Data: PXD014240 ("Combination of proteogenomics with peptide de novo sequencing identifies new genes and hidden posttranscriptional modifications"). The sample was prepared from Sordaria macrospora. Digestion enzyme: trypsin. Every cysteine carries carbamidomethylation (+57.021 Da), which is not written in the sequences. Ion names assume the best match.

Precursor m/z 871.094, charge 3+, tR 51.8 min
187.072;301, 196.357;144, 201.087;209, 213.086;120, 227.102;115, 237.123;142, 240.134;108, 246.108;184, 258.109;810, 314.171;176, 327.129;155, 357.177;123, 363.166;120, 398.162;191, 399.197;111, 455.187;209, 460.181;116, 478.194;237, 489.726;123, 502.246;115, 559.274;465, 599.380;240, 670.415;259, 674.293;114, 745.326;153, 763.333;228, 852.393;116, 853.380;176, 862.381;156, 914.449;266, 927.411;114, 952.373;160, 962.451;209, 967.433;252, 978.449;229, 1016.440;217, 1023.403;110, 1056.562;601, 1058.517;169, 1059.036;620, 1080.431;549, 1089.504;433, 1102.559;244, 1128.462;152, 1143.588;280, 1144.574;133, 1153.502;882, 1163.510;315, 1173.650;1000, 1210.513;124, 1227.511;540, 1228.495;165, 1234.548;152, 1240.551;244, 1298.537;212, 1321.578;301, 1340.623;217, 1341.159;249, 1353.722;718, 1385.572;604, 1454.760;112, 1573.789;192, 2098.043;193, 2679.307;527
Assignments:
mz,ion
599.380,y5
670.415,y6
1056.562,y10
1143.588,y11
1353.722,y13
1454.760,y14
1058.517,y21 2+
246.108,b3
2098.043,y21-H2O
478.194,b5-H2O
Top hit: SGTYSPAGPDSHTPLSPSSDAPEILK - probable, 90%
Elemental formula: C113H175N29O42
Calculated mass: 2610.2449 Da
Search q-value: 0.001
Precursor neutral mass: 2610.260 Da
Probable co-eluting peptide: DAAVSAFGAMM[Oxidation]DGPEEK, 2+, precursor 871.37. Ions: b2 187.072, b3 258.109, b4 357.177, y4 502.246, y5 559.274, y6 674.293, y8 952.373, y9 1023.403, y10 1080.431, y12 1298.537, y13 1385.572